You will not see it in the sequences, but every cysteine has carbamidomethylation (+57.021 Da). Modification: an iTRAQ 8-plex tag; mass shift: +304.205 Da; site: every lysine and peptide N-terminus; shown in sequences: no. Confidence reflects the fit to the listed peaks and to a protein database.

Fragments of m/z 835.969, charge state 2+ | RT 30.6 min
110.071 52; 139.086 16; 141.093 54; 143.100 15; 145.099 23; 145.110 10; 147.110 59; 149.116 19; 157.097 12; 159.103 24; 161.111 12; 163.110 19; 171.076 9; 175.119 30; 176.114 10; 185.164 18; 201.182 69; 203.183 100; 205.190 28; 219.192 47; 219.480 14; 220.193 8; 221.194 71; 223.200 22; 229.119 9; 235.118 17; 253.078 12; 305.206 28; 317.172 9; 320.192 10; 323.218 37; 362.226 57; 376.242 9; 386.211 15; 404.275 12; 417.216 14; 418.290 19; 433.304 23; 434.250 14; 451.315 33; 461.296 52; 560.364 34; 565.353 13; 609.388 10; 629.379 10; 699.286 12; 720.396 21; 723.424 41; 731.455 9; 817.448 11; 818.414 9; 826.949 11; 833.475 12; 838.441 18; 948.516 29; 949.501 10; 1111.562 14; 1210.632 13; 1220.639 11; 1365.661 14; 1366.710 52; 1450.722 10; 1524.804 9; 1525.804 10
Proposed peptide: GVVCIDGTGGK (prob. 99%)
Modified residues: only the fixed ones | Monoisotopic mass: 1669.9283 Da | Share of listed intensity explained: 26% | Neutral mass: 1669.923 Da | Specificity: one end was not made by the enzyme | Residues the ladder does not order: G7-T8
Fragment matches: b1 (362.226) | a2 (433.304) | y1 (451.315) | b2 (461.296) | b3 (560.364) | y3 (565.353) | b4 (720.396) | y5 (723.424) | prec-H2O^2 (826.949) | b5 (833.475) | y6 (838.441) | b6 (948.516) | y8 (1111.562) | y9 (1210.632) | b10 (1220.639)

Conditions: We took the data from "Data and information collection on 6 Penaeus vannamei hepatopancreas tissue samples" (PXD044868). The sample derives from Penaeus vannamei. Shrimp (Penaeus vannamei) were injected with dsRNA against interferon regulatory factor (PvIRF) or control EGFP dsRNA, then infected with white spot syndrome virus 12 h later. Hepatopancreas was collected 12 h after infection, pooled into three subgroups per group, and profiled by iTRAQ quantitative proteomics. The protease here was trypsin. Acquisition instrument: Q Exactive HF.